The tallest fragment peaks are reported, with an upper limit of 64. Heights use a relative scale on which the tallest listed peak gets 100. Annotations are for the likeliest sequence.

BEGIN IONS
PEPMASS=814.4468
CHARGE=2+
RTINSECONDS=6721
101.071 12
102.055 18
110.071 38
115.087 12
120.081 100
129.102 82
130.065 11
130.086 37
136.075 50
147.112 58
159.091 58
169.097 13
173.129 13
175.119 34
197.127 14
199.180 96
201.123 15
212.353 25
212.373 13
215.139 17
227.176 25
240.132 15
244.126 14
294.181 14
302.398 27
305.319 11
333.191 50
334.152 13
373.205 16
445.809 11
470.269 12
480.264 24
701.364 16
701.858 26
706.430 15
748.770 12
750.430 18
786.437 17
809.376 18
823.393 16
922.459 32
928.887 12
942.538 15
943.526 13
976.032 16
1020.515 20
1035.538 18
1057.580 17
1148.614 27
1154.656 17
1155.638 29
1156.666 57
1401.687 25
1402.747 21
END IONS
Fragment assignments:
- immonium E, 102.06
- immonium H, 110.07
- immonium F, 120.08
- y1-H2O, 129.10
- y1-NH3, 130.09
- y1, 147.11
- immonium W, 159.09
- int IT-H2O, 197.13
- a2, 199.18
- int IT, 215.14
- b2, 227.18
- y2, 333.19
- int FW, 334.15
- y3, 480.26
- y11²⁺, 701.36
- y11²⁺ 13C, 701.86
- y5, 706.43
- b7, 823.39
- b8, 922.46
- y7, 942.54
- y7 13C, 943.53
- b9, 1035.54
- y8, 1057.58
- b10, 1148.61
- y11, 1401.69
Suggested sequence: IITENDHVLLFWK (confident)
Elemental formula: C78H118N18O20
Monoisotopic mass: 1626.8770 Da
Cleavages seen: 9 of 12
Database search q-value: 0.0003
Measured neutral mass: 1626.879 Da
Residues the ladder does not order: T3-N5

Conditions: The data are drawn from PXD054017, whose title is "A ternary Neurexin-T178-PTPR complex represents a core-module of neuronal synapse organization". Species in the dataset: Mus musculus and Rattus norvegicus. Sample details: material: brain membrane fraction; treatment: none (input membranes); method: Q Exactive HF-X, HCD top25. The peptides come from proteins digested with trypsin. Fragmentation technique: HCD.